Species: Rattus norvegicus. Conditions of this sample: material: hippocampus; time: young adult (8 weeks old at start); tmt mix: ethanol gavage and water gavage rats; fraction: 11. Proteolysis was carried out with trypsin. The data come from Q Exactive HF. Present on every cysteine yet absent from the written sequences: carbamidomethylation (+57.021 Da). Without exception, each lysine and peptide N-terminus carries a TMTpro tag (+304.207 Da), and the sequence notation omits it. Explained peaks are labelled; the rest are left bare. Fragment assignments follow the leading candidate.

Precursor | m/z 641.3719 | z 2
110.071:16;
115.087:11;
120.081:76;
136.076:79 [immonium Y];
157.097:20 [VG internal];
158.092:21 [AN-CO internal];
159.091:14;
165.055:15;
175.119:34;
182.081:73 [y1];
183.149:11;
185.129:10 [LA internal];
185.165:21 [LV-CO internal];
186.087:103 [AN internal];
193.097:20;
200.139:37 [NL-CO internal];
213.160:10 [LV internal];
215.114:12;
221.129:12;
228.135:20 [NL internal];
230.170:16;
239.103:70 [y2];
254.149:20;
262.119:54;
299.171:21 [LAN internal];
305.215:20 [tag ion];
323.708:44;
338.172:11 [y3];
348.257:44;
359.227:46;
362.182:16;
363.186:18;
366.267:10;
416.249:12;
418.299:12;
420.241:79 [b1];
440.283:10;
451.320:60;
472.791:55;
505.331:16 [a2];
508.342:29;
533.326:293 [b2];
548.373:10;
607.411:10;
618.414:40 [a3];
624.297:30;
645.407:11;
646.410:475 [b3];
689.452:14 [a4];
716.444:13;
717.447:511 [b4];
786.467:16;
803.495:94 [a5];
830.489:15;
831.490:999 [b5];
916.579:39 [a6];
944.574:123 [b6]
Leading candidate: DLLANLVGY, probability 0.99
Modified residues: only the fixed ones; Molecular formula: C53[13C]7H97N11[15N]2O17; Monoisotopic mass: 1280.7301 Da; Backbone bonds with an ion: 8 of 8; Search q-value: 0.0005; Protein: Mitochondrial intermediate peptidase (Mipep, Q01992); Location: 288-296; Specificity: one end was not made by the enzyme